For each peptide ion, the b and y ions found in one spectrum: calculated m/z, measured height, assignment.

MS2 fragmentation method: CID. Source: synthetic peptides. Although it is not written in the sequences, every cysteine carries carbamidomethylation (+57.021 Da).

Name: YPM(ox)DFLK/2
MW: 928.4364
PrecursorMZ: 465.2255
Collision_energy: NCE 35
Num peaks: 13
147.113 6 y1
260.197 2 y2
261.123 9 b2
335.167 4 y5(2+)
383.694 100 y6(2+)
407.265 18 y3
408.159 3 b3
522.292 5 y4
523.186 13 b4
669.328 31 y5
670.254 9 b5
766.380 39 y6
783.338 14 b6

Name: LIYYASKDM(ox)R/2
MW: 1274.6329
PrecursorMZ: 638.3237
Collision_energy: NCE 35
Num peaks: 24
227.175 6 b2
322.154 55 y2
326.658 1 y5(2+)
362.176 2 y6(2+)
390.239 8 b3
420.237 1 b7(2+)
437.181 7 y3
443.708 7 y7(2+)
477.750 1 b8(2+)
525.240 52 y8(2+)
551.268 1 b9(2+)
553.302 3 b4
565.276 7 y4
581.782 7 y9(2+)
624.339 5 b5
652.308 16 y5
711.371 2 b6
723.345 21 y6
839.466 3 b7
886.409 20 y7
954.493 100 b8
1049.472 19 y8
1101.529 1 b9
1162.556 1 y9

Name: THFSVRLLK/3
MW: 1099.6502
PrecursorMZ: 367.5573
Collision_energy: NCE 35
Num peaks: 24
120.061 1 b2(2+)
147.113 4 y1
187.144 1 y3(2+)
193.595 1 b3(2+)
237.111 1 b4(2+)
239.114 22 b2
260.197 1 y2
265.195 1 y4(2+)
314.729 1 y5(2+)
358.245 6 y6(2+)
373.281 1 y3
386.182 2 b3
421.238 8 b7(2+)
431.779 100 y7(2+)
473.214 1 b4
477.780 11 b8(2+)
500.309 8 y8(2+)
529.382 1 y4
572.283 1 b5
628.450 1 y5
715.482 1 y6
728.384 1 b6
841.468 1 b7
862.551 1 y7

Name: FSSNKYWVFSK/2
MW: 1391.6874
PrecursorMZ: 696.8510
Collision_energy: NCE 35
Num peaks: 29
234.145 19 y2
235.108 9 b2
282.642 1 b5(2+)
322.140 1 b3
364.174 1 b6(2+)
381.213 50 y3
415.216 1 y6(2+)
436.183 6 b4
457.214 1 b7(2+)
479.263 4 y7(2+)
480.282 35 y4
506.748 2 b8(2+)
536.285 12 y8(2+)
564.278 12 b5
579.801 49 y9(2+)
580.282 34 b9(2+)
623.317 77 y10(2+)
623.798 77 b10(2+)
666.361 56 y5
727.341 22 b6
829.424 100 y6
913.420 26 b7
957.519 23 y7
1012.489 55 b8
1071.562 17 y8
1158.594 22 y9
1159.557 51 b9
1245.626 4 y10
1246.589 18 b10

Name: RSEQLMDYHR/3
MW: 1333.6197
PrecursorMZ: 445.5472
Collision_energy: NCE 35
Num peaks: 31
156.593 1 y2(2+)
175.119 7 y1
187.095 1 b3(2+)
238.124 18 y3(2+)
244.140 5 b2
251.124 5 b4(2+)
295.638 14 y4(2+)
307.666 6 b5(2+)
312.178 12 y2
361.158 31 y5(2+)
373.183 11 b3
373.187 11 b6(2+)
417.700 11 y6(2+)
430.700 5 b7(2+)
475.241 27 y3
481.729 1 y7(2+)
501.242 67 b4
512.232 1 b8(2+)
546.251 1 y8(2+)
580.761 10 b9(2+)
589.767 3 y9(2+)
590.268 100 y4
614.326 87 b5
721.309 43 y5
745.366 6 b6
834.393 4 y6
860.393 12 b7
962.451 1 y7
1023.456 2 b8
1091.494 1 y8
1178.526 1 y9

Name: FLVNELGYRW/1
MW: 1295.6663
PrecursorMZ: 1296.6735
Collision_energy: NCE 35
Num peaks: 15
360.228 1 b3
361.198 1 y2
474.271 1 b4
524.262 4 y3
581.283 7 y4
603.314 7 b5
694.367 68 y5
716.398 8 b6
773.419 4 b7
823.410 11 y6
936.483 7 b8
937.453 8 y7
1036.521 12 y8
1092.584 100 b9
1149.605 7 y9

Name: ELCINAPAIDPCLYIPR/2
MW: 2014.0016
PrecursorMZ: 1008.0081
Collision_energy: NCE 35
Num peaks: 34
385.256 16 y3
403.165 3 b3
516.249 1 b4
517.260 1 y8(2+)
548.319 6 y4
609.321 1 y10(2+)
630.292 3 b5
657.847 2 y11(2+)
661.403 2 y5
693.366 1 y12(2+)
701.329 24 b6
798.381 1 b7
821.434 1 y6
869.419 4 b8
886.945 2 y15(2+)
918.487 50 y7
943.487 1 y16(2+)
982.503 19 b9
1033.514 45 y8
1097.530 12 b10
1146.598 8 y9
1194.582 1 b11
1217.635 3 y10
1314.688 100 y11
1354.613 1 b12
1385.725 15 y12
1467.697 2 b13
1499.767 12 y13
1612.852 3 y14
1630.760 4 b14
1743.844 9 b15
1772.882 1 y15
1840.897 1 b16
1885.966 1 y16

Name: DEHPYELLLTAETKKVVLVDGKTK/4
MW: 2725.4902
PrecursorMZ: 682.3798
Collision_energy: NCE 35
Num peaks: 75
216.462 1 y6(3+)
217.142 3 y4(2+)
240.098 4 b4(2+)
245.077 9 b2
248.160 2 y2
254.157 3 y7(3+)
287.180 3 y8(3+)
320.203 1 y9(3+)
321.630 1 b5(2+)
324.190 2 y6(2+)
362.901 2 y10(3+)
376.255 4 y3
380.732 3 y7(2+)
382.136 12 b3
386.151 2 b6(2+)
430.266 10 y8(2+)
433.277 15 y4
439.282 5 y12(3+)
442.693 7 b7(2+)
479.800 6 y9(2+)
482.296 8 y13(3+)
499.235 9 b8(2+)
505.975 5 y14(3+)
539.658 17 y15(3+)
547.610 5 b14(3+)
548.304 32 y5
555.777 16 b9(2+)
577.352 24 y16(3+)
590.309 5 b15(3+)
606.301 43 b10(2+)
607.895 18 y11(2+)
615.047 31 y17(3+)
623.332 17 b16(3+)
641.819 14 b11(2+)
642.252 13 b5
647.372 57 y6
652.742 35 y18(3+)
656.354 28 b17(3+)
658.419 31 y12(2+)
706.341 9 b12(2+)
722.940 26 y13(2+)
758.459 55 y14(2+)
760.456 50 y7
765.414 22 b20(3+)
771.294 43 b6
782.461 52 y21(3+)
784.421 31 b21(3+)
808.983 100 y15(2+)
820.912 12 b14(2+)
827.120 31 b22(3+)
859.525 40 y8
860.802 44 b23(3+)
865.525 33 y16(2+)
884.378 55 b7
922.067 25 y17(2+)
934.494 15 b16(2+)
958.593 19 y9
978.609 6 y18(2+)
984.028 9 b17(2+)
997.463 38 b8
1040.570 5 b18(2+)
1043.130 8 y19(2+)
1086.688 5 y10
1090.104 1 b19(2+)
1110.547 13 b9
1124.662 4 y20(2+)
1147.618 3 b20(2+)
1173.188 1 y21(2+)
1211.594 1 b10
1214.783 1 y11
1241.718 1 y22(2+)
1282.631 1 b11
1315.831 1 y12
1411.674 1 b12
1512.722 1 b13

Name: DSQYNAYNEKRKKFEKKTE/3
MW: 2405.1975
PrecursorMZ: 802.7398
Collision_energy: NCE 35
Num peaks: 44
249.108 4 y2
253.153 1 y4(2+)
331.125 3 b3
377.203 6 y3
391.208 1 y6(2+)
455.256 1 y7(2+)
494.188 4 b4
505.298 8 y4
519.303 1 y8(2+)
597.354 6 y9(2+)
608.231 2 b5
634.341 4 y5
661.401 23 y10(2+)
679.268 8 b6
685.310 3 b11(2+)
725.922 6 y11(2+)
749.358 16 b12(2+)
781.409 23 y6
782.944 16 y12(2+)
813.405 8 b13(2+)
842.332 3 b7
864.476 27 y13(2+)
886.939 2 b14(2+)
899.994 35 y14(2+)
909.504 5 y7
951.461 21 b15(2+)
956.374 5 b8
957.016 77 y15(2+)
1015.508 38 b16(2+)
1037.599 6 y8
1038.547 100 y16(2+)
1079.556 52 b17(2+)
1085.417 6 b9
1102.577 12 y17(2+)
1130.079 4 b18(2+)
1146.093 1 y18(2+)
1193.700 1 y9
1213.512 1 b10
1321.795 1 y10
1369.613 1 b11
1450.838 1 y11
1497.708 1 b12
1564.881 1 y12
1727.944 1 y13

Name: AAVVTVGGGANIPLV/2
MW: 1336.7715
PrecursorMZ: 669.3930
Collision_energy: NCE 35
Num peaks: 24
231.170 1 y2
242.150 3 b3
328.223 50 y3
341.218 6 b4
441.307 4 y4
442.266 6 b5
541.334 9 b6
555.350 5 y5
598.356 4 b7
626.387 2 y6
655.377 3 b8
683.409 1 y7
712.399 1 b9
740.430 3 y8
783.436 3 b10
797.452 24 y9
896.520 6 y10
897.479 7 b11
997.568 17 y11
1010.563 100 b12
1096.636 4 y12
1107.616 1 b13
1220.700 2 b14
1266.742 1 y14

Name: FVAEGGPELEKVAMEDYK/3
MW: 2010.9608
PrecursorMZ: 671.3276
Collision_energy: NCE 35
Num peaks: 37
213.105 1 y3(2+)
247.144 8 b2
310.176 2 y2
318.181 2 b3
343.147 1 y5(2+)
425.203 1 y3
428.199 1 y7(2+)
447.224 2 b4
492.247 1 y8(2+)
504.245 1 b5
554.246 1 y4
561.267 1 b6
579.295 1 b11(2+)
613.310 1 y10(2+)
628.830 1 b12(2+)
658.320 1 b7
664.348 1 b13(2+)
685.286 1 y5
726.358 1 y12(2+)
754.869 3 y13(2+)
756.323 2 y6
783.379 16 y14(2+)
787.362 1 b8
794.390 2 b15(2+)
847.901 11 y15(2+)
851.903 4 b16(2+)
855.392 1 y7
883.419 100 y16(2+)
900.446 1 b9
932.953 3 y17(2+)
933.435 3 b17(2+)
983.487 1 y8
1029.489 1 b10
1112.529 1 y9
1157.584 1 b11
1256.652 1 b12
1458.730 1 b14